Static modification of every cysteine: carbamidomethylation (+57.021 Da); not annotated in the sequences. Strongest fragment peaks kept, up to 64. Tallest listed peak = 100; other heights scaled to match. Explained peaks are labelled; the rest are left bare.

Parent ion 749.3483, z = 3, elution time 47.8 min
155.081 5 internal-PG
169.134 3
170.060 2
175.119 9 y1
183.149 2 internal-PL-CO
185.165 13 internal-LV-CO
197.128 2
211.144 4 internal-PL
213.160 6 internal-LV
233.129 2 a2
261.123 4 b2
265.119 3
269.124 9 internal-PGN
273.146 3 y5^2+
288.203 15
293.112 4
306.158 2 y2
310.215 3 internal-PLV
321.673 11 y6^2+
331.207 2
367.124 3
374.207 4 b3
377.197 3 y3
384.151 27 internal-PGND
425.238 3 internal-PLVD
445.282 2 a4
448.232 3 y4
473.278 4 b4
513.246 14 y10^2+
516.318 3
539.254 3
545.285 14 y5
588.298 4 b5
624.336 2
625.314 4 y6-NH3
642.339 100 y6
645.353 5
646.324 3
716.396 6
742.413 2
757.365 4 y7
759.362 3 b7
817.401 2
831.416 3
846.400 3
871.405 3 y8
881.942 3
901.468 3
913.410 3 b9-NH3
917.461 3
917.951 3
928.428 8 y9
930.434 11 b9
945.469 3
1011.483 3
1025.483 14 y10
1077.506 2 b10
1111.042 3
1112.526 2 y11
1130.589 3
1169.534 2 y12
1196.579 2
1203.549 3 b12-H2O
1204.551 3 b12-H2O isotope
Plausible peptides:
1. YPLVDGNGNFGSPGNDPPAAMR	99%
Calculated mass: 2245.0222 Da; Precursor error: +0.4 ppm; Intensity explained: 77%; Bonds covered: 18 of 21; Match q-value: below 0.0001; Species: Frankia alni; Neutral mass: 2245.023 Da; Stretches of unproven order: Y1-P2, G6-N7, G8-N9

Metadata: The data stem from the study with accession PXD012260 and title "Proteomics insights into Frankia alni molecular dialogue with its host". The origin of the sample is Frankia alni ACN14a. Conditions of this sample: strain: ACN14a. The digesting enzyme was trypsin. Recorded on Q Exactive.